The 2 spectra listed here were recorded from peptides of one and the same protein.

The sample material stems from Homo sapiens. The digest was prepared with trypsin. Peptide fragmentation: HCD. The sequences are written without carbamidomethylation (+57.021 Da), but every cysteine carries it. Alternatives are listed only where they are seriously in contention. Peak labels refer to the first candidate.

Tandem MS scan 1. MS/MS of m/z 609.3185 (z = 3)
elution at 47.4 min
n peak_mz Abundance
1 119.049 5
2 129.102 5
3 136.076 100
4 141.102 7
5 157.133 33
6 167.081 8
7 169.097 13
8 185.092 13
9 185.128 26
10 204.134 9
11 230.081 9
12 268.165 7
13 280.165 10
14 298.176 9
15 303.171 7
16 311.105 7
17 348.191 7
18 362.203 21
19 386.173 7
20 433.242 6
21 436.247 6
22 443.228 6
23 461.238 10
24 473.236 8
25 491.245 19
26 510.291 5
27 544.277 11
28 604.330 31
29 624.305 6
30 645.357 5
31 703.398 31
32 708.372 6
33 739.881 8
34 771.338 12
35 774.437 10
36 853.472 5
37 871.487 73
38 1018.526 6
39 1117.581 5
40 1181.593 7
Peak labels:
y2 204.134
y4 362.203
y5 491.245
y6 604.330
y7 703.398
y8 774.437
y9 871.487
y9^2+ 436.247
y10 1018.526
y11 1181.593
y14^2+ 739.881
b2 185.128
b3 348.191
b6 645.357
y1-H2O 129.102
y5-H2O 473.236
y9-H2O 853.472
y11-CH4SO 1117.581
a2 157.133
internal-PA-CO 141.102
internal-PS-H2O 167.081
internal-PA 169.097
internal-PS 185.092
internal-PAV 268.165
internal-PSI-H2O 280.165
internal-PSI 298.176
internal-YM[Oxidation] 311.105
internal-LYPS 461.238
internal-PAVLE 510.291
immonium Y 136.076
Candidates:
1) ALYPSIYM[Oxidation]PAVLEGTGK (confident, 99%)

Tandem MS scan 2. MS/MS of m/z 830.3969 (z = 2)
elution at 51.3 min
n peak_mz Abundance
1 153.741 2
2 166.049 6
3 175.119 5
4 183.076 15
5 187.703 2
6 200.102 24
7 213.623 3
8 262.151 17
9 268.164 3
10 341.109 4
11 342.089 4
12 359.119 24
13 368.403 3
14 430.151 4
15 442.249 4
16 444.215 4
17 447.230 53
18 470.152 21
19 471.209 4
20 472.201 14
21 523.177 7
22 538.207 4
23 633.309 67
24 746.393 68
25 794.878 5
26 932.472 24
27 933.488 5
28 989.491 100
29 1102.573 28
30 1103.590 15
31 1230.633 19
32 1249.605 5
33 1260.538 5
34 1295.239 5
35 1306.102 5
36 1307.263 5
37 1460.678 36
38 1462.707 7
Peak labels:
y1 175.119
y2 262.151
y4 447.230
y5 633.309
y6 746.393
y7 932.472
y8 989.491
y9 1102.573
y10 1230.633
y12 1460.678
y13^2+ 794.878
b2 200.102
b4 430.151
b2-NH3 183.076
internal-QN[Deamidated]D 359.119
internal-N[Deamidated]DQL 472.201
Candidates:
1) AQN[Deamidated]DQLGWLWGQSR (confident, 99%)

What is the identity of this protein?
Hyaluronidase-1 (HYAL1, Q12794).

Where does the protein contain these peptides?
AQNDQLGWLWGQSR (227-240), ALYPSIYMPAVLEGTGK (241-257).

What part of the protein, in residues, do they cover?
Covered: 31 of 435 residues = 7%.